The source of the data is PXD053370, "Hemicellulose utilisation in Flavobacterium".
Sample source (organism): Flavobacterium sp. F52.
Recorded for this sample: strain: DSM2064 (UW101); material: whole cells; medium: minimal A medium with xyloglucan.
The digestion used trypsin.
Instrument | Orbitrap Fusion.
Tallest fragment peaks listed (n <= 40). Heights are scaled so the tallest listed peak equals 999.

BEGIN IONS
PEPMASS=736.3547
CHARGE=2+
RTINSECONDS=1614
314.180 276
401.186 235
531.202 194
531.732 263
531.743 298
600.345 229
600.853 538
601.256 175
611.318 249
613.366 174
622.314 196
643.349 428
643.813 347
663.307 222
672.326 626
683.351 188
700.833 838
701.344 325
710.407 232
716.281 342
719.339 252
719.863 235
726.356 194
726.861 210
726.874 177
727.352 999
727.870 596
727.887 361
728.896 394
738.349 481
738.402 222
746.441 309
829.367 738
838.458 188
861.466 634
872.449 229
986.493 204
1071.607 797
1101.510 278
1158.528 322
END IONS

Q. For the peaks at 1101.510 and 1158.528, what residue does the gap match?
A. Gap 57.018: glycine (G), residue mass 57.021.

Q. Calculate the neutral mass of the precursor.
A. 1470.695 Da, i.e. (m/z − 1.00728) × 2.

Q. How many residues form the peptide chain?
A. It contains 14 residues.

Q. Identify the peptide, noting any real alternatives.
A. AGGKGDDDIYSFVK (0.99)

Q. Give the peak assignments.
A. 643.349 (y5+), 986.493 (y8+), 1101.510 (y9+), 1158.528 (y10+), 643.813 (y11++), 672.326 (y12++), 700.833 (y13++), 314.180 (b4+), 601.256 (b7+), 716.281 (b8+), 829.367 (b9+), 663.307 (b13++), 531.732 (b11-NH3++), 727.352 (precursor-H2O++)

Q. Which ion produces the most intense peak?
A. m/z: 727.352 | Ion: precursor-H2O++ | Description: the whole peptide after loss of water